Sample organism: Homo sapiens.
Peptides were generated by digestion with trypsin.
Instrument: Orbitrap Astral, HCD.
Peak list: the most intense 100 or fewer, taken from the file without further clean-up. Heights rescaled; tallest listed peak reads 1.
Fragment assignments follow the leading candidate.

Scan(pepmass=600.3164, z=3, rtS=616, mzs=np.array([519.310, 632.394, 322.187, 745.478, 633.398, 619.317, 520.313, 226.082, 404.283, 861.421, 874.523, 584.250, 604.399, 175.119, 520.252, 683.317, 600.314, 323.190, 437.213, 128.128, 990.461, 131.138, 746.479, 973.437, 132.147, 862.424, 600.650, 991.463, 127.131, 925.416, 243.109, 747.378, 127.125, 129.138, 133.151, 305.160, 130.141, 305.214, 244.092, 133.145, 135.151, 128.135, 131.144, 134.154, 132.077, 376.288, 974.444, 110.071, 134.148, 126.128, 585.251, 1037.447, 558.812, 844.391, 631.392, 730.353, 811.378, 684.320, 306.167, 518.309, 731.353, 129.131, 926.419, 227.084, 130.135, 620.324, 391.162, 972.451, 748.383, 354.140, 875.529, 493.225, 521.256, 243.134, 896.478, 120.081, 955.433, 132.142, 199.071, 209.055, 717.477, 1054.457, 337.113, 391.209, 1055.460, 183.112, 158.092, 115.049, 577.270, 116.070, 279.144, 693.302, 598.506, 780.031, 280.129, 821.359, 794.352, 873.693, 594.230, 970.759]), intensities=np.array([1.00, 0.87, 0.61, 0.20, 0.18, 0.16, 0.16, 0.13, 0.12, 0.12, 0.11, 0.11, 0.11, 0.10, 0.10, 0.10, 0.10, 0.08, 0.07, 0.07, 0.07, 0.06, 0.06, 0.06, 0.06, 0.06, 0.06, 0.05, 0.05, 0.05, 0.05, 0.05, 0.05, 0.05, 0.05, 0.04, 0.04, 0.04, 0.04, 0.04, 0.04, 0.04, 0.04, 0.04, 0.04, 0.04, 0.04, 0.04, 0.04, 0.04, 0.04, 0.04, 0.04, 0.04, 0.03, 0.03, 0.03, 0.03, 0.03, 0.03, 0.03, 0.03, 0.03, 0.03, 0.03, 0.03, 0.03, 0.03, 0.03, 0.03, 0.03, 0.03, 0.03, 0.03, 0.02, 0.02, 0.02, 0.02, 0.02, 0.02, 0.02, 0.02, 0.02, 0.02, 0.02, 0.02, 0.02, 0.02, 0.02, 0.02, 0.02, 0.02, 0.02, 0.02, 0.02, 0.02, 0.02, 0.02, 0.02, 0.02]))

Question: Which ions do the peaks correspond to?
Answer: 120.081 immonium F; 126.128 reporter ion; 127.125 reporter ion; 127.131 reporter ion; 128.128 reporter ion; 128.135 reporter ion; 129.131 reporter ion; 129.138 reporter ion; 130.135 reporter ion; 130.141 reporter ion; 131.138 reporter ion; 131.144 reporter ion; 132.142 reporter ion; 132.147 reporter ion; 133.145 reporter ion; 133.151 reporter ion; 134.148 reporter ion; 134.154 reporter ion; 135.151 reporter ion; 158.092 y1-NH3; 175.119 y1; 226.082 internal EN-H2O; 227.084 internal EN-H2O iso1; 243.109 internal NQ; 243.134 internal IE; 244.092 internal EN; 305.160 y2-NH3; 305.214 cleaved tag; 322.187 y2; 323.190 y2 iso1; 376.288 a1; 404.283 b1; 437.213 y3; 519.310 b2; 520.252 y4-CH4SO; 520.313 b2 iso1; 521.256 y4-CH4SO iso1; 584.250 y4; 585.251 y4 iso1; 600.314 p+++; 600.650 p+++ iso1; 604.399 a3; 619.317 y5-CH4SO; 620.324 y5-CH4SO iso1; 632.394 b3; 633.398 b3 iso1; 683.317 y5; 684.320 y5 iso1; 745.478 b4; 746.479 b4 iso1; 747.378 y6-CH4SO; 748.383 y6-CH4SO iso1; 794.352 y6-NH3; 811.378 y6; 861.421 y7-CH4SO; 862.424 y7-CH4SO iso1; 874.523 b5; 875.529 b5 iso1; 925.416 y7; 926.419 y7 iso1; 990.461 y8-CH4SO; 991.463 y8-CH4SO iso1; 1054.457 y8; 1055.460 y8 iso1

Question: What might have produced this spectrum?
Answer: [TMTpro]-VDIIENQVM[Oxidation]DFR
Probability: 99%